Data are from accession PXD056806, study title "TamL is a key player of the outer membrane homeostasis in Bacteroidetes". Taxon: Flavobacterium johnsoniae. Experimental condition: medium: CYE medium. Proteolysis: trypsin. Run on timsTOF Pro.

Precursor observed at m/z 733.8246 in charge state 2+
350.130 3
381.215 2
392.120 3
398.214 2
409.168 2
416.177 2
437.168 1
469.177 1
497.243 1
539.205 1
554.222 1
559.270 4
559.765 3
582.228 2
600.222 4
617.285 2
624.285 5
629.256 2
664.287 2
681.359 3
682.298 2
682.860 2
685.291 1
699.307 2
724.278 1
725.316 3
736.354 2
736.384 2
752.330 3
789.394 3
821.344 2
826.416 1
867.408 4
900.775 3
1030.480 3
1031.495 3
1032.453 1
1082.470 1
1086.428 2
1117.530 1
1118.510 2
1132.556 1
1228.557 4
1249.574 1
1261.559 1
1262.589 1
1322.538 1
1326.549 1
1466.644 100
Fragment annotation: b3 (350.13) | y3 (381.22) | a4 (409.17) | b4 (437.17) | y10++ (559.27) | b5-H2O (582.23) | b5 (600.22) | y6-H2O (664.29) | y6 (682.30) | precursor-NH3++ (725.32) | y8 (867.41) | y9 (1030.48) | b10 (1086.43) | y10 (1117.53) | y11-H2O (1228.56)
Plausible peptides:
* GYESYGKADDFSK, fairly high, 90%
Molecular formula: C65H91N15O24
Theoretical neutral mass: 1465.6361 Da
Precursor error: -1.0 ppm
Intensity explained: 19%
Bonds covered: 5 of 12
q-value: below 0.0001
Residues the ladder does not order: G1-E3, G6-K7, A8-D10, F11-K13